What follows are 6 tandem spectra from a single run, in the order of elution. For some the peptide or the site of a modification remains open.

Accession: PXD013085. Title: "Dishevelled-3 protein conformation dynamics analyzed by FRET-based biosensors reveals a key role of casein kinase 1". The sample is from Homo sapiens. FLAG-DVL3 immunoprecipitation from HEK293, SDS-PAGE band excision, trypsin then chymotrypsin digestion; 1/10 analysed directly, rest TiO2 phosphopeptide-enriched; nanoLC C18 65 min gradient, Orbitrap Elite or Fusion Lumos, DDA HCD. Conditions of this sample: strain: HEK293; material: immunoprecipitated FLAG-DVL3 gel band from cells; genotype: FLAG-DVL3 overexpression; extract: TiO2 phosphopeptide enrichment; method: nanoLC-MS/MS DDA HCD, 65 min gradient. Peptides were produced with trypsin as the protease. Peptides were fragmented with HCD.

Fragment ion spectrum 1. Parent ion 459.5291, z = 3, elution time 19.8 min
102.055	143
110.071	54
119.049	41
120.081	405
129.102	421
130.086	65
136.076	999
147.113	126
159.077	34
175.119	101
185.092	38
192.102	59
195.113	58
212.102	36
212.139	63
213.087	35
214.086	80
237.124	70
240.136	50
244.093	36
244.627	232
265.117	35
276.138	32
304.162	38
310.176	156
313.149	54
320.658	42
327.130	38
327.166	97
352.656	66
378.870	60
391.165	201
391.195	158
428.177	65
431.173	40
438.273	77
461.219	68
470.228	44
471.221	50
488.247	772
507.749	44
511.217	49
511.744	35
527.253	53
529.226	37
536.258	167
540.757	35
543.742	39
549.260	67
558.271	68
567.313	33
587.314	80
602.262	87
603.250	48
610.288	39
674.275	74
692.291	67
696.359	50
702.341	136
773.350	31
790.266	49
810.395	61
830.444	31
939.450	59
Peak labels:
175.119	y1
304.162	y2
391.195	y3
488.247	y4
244.627	y4^2+
587.314	y5
702.341	y6
830.444	y7
265.117	b2
790.266	b6
471.221	y4-NH3
507.749	y9-H3PO4^2+
558.271	y10-H3PO4^2+
692.291	b6-H3PO4
237.124	a2
185.092	PS internal
102.055	immonium E
136.076	immonium Y
Best hit: YTS(+79.97)DKDVPSER (0.95)
Mods: phosphorylation on S3 | Calculated monoisotopic mass: 1375.5657 Da | Error: -0.2 ppm | Intensity explained: 47% | Bond coverage: 8 of 10 | Residues whose order the peaks leave open: Y1-T2, S3-D4

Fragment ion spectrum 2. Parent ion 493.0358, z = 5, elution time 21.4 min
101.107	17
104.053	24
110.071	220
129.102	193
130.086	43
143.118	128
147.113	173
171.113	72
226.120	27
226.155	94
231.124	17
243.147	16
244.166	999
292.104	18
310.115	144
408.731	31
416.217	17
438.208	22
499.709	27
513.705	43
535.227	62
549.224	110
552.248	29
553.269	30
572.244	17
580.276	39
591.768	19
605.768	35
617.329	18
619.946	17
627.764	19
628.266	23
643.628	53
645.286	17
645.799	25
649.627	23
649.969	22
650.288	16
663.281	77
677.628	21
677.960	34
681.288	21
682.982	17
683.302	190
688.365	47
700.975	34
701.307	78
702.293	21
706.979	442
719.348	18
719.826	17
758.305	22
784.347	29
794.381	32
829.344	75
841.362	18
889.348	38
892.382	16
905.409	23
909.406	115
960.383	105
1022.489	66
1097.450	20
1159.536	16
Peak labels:
147.113	y1
244.166	y2
416.217	y4
553.269	y5
171.113	b2
129.102	y1-H2O
130.086	y1-NH3
226.155	y2-H2O
1022.489	y17-H2O^2+
143.118	a2
310.115	HGD internal
438.208	KHGD internal
101.107	immonium K
104.053	immonium M
110.071	immonium H
Best hit: VANDRDQEMHIDLENKHGDPK (0.90)
Mods: none | Calculated monoisotopic mass: 2460.1452 Da | Error: -1.0 ppm | Intensity explained: 50% | Bond coverage: 5 of 20 | Residues whose order the peaks leave open: V1-A2, N3-K16, G18-D19

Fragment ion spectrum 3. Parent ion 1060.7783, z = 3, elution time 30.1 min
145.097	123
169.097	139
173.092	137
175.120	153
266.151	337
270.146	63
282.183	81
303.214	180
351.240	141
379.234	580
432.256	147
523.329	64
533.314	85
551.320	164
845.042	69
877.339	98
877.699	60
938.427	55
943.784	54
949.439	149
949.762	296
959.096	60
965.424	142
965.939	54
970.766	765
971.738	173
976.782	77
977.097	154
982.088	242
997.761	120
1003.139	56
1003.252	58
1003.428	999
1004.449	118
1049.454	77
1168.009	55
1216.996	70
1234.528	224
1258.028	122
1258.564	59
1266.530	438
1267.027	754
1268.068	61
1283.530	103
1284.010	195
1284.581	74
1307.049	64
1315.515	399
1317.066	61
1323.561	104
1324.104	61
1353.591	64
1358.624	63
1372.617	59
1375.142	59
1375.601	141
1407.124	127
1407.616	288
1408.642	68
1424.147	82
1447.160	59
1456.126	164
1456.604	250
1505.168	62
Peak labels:
175.120	y1
303.214	y2
432.256	y3
965.424	y15^2+
1315.515	y21^2+
1456.126	y24^2+
1003.428	y25^3+
173.092	b2
270.146	b3
551.320	b6
1266.530	y21-H3PO4^2+
1407.124	y24-H3PO4^2+
533.314	b6-H2O
145.097	a2
266.151	APP internal
282.183	PAL internal
379.234	PPAL internal
1267.027	y21-H3PO4^2+ M+1
1407.616	y24-H3PO4^2+ M+1
Best hit: TAPPALPTGYDS(+79.97)EEEEESRPM(+15.99)SYDEKR (0.30); else TAPPALPTGYDSEEEEESRPM(+15.99)S(+79.97)YDEKR (0.25); else TAPPALPT(+79.97)GYDSEEEEESRPM(+15.99)SYDEKR (0.25); else TAPPALPTGYDSEEEEES(+79.97)RPM(+15.99)SYDEKR (0.05)
The peaks do not settle the modification site.

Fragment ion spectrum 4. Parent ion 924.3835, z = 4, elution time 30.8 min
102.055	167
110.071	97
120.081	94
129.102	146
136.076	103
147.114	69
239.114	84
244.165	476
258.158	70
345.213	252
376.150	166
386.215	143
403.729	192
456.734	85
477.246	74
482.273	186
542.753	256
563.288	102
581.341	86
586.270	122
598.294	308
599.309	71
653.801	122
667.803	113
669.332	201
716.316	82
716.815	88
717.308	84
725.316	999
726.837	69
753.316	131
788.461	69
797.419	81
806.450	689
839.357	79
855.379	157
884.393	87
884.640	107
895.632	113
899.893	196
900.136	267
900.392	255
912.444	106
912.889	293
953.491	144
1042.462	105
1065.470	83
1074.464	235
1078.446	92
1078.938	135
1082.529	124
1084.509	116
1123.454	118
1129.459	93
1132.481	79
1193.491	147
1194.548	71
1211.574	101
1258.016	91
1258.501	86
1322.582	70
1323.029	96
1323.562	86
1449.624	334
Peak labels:
147.114	y1
244.165	y2
345.213	y3
482.273	y4
581.341	y5
806.450	y7
403.729	y7^2+
953.491	y8
477.246	y8^2+
1082.529	y9
1211.574	y10
1123.454	y18^2+
258.158	b2
386.215	b3
598.294	b5
669.332	b6
797.419	b7
456.734	b8^2+
1084.509	b10
542.753	b10^2+
586.270	b11^2+
667.803	b12^2+
1449.624	b13
725.316	b13^2+
855.379	b15^2+
912.889	b16^2+
129.102	y1-H2O
1194.548	y10-NH3
1074.464	y18-H3PO4^2+
716.316	b13-H2O^2+
1078.446	b19-H3PO4^2+
1193.491	b21-H3PO4^2+
1258.016	b22-H3PO4^2+
899.893	parent-H3PO4^4+
239.114	HT internal
376.150	YDP internal
102.055	immonium E
110.071	immonium H
120.081	immonium F
136.076	immonium Y
716.815	b13-H2O^2+ M+1
900.136	parent-H3PO4^4+ M+1
900.392	parent-H3PO4^4+ M+2
1078.938	b19-H3PO4^2+ M+1
Best hit: TRQPDAKDGDSYDPYDFS(+79.97)DTEEEM(+15.99)PQVHTPK (0.90); else TRQPDAKDGDSYDPYDFSDT(+79.97)EEEM(+15.99)PQVHTPK (0.05)
The peaks do not settle the modification site.
Mods: phosphorylation on S18 and oxidation on M24 | Calculated monoisotopic mass: 3693.5090 Da | Error: -1.1 ppm | Intensity explained: 82% | Bond coverage: 21 of 30 | Residues whose order the peaks leave open: T1-R2, P4-D5, G9-D10, P14-Y15, F17-E21, P25-Q26

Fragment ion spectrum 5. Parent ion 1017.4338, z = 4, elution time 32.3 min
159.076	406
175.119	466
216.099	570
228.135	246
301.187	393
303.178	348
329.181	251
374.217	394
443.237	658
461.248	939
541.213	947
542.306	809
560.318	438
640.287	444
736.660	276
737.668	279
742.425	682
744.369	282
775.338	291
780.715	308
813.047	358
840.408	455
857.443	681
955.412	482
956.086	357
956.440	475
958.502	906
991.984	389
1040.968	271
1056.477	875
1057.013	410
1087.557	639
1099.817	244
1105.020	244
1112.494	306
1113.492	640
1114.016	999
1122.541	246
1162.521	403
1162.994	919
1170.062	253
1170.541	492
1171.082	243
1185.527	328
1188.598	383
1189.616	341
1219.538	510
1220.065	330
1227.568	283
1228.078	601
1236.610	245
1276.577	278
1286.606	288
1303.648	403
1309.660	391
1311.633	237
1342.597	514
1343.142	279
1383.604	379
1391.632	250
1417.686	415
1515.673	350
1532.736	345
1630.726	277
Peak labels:
175.119	y1
303.178	y2
374.217	y3
541.213	y4
640.287	y5
840.408	y7
955.412	y8
1056.477	y9
1185.527	y10
159.076	b2
216.099	b3
329.181	b4
744.369	b8
1040.968	b21^2+
775.338	b23^3+
443.237	y4-H3PO4
542.306	y5-H3PO4
742.425	y7-H3PO4
857.443	y8-H3PO4
958.502	y9-H3PO4
1087.557	y10-H3PO4
1188.598	y11-H3PO4
1383.604	y12-H2O
991.984	b21-H3PO4^2+
1113.492	b23-H3PO4^2+
1170.062	b24-H3PO4^2+
1227.568	b25-H3PO4^2+
301.187	a4
228.135	NL internal
1228.078	b25-H3PO4^2+ M+1
Best hit: TGGIGDSRPPS(+79.97)FHPHAGGGSQENLDNDTETDSLVS(+79.97)AQR (0.55); else TGGIGDSRPPS(+79.97)FHPHAGGGSQENLDNDTETDS(+79.97)LVSAQR (0.15); else TGGIGDSRPPSFHPHAGGGS(+79.97)QENLDNDTETDSLVS(+79.97)AQR (0.10)
The peaks do not settle the modification site.

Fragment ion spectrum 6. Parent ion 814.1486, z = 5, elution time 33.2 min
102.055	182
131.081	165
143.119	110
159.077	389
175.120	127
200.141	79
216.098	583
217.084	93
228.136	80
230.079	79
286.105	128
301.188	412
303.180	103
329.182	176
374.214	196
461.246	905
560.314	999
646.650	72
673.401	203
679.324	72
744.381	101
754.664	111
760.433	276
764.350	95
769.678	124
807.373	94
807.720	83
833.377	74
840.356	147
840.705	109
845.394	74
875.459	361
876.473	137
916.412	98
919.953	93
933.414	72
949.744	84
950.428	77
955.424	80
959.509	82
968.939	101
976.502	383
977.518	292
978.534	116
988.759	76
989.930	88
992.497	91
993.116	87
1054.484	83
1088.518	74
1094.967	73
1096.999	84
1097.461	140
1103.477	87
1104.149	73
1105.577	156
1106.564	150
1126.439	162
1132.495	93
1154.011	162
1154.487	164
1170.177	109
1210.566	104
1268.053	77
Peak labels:
175.120	y1
303.180	y2
374.214	y3
461.246	y4
560.314	y5
673.401	y6
760.433	y7
875.459	y8
976.502	y9
159.077	b2
216.098	b3
329.182	b4
933.414	b19^2+
1088.518	y10-NH3
131.081	a2
301.188	a4
200.141	NL-CO internal
217.084	DT internal
228.136	NL internal
230.079	DN internal
102.055	immonium E
Best hit: TGGIGDS(+79.97)RPPSFHPHAGGGS(+79.97)QENLDNDTETDSLVSAQR (0.35); else TGGIGDSRPPS(+79.97)FHPHAGGGS(+79.97)QENLDNDTETDSLVSAQR (0.25); else TGGIGDS(+79.97)RPPS(+79.97)FHPHAGGGSQENLDNDTETDSLVSAQR (0.15); else TGGIGDS(+79.97)RPPSFHPHAGGGSQENLDNDT(+79.97)ETDSLVSAQR (0.10)
The peaks do not settle the modification site.